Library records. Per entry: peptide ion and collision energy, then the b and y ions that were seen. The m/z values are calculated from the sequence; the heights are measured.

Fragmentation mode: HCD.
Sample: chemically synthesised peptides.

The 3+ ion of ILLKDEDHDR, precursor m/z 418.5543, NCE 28
175.119 11 y1
214.106 5 y3²⁺
227.175 18 b2
271.620 5 y4²⁺
290.146 5 y2
336.141 2 y5²⁺
393.654 7 y6²⁺
427.205 18 y3
457.702 65 y7²⁺
514.244 100 y8²⁺
542.232 6 y4
570.786 61 y9²⁺
583.381 1 b5
671.274 9 y5
786.301 44 y6
914.396 11 y7

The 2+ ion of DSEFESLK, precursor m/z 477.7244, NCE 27
147.113 12 y1
203.066 31 b2
260.197 6 y2
312.174 2 y5²⁺
332.109 8 b3
347.229 25 y3
420.211 5 y7²⁺
476.271 27 y4
479.177 2 b4
623.340 100 y5
752.383 69 y6
839.415 6 y7

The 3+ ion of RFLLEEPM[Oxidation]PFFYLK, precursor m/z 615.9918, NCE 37
147.113 27 y1
260.197 19 y2
265.676 3 b4²⁺
304.177 6 b2
330.197 4 b5²⁺
394.719 2 b6²⁺
407.729 7 y6²⁺
417.261 31 b3
423.260 21 y3
529.773 9 y8²⁺
530.345 56 b4
570.329 20 y4
659.388 72 b5
717.397 10 y5
788.430 100 b6
814.450 58 y6
961.485 2 y7
1032.518 2 b8
1058.538 2 y8

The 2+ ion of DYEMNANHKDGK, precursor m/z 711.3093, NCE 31
147.113 8 y1
204.134 60 y2
279.098 100 b2
319.161 28 y3
408.140 92 b3
447.256 24 y4
507.743 41 y9²⁺
539.181 6 b4
572.264 47 y10²⁺
584.315 19 y5
609.746 6 b10²⁺
638.257 5 b11²⁺
653.796 37 y11²⁺
698.358 26 y6
769.395 43 y7
883.438 84 y8
975.362 7 b8
1014.479 73 y9
1103.458 21 b9
1143.521 36 y10
1218.484 23 b10

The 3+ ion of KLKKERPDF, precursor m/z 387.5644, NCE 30
166.086 47 y1
242.186 29 b2
281.113 5 y2
370.281 7 b3
378.166 11 y3
392.264 4 b6²⁺
396.206 11 y6²⁺
460.253 60 y7²⁺
498.303 19 b8²⁺
516.795 100 y8²⁺
534.267 19 y4
663.310 47 y5
791.405 78 y6
919.500 7 y7

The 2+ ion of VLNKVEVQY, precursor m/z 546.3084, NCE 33
182.081 100 y1
213.160 55 b2
310.140 20 y2
327.203 18 b3
342.208 39 b6²⁺
391.742 5 b7²⁺
409.208 5 y3
455.298 31 b4
455.771 1 b8²⁺
538.251 2 y4
554.366 35 b5
683.409 92 b6
782.477 49 b7
879.457 35 y7
910.536 8 b8
992.541 8 y8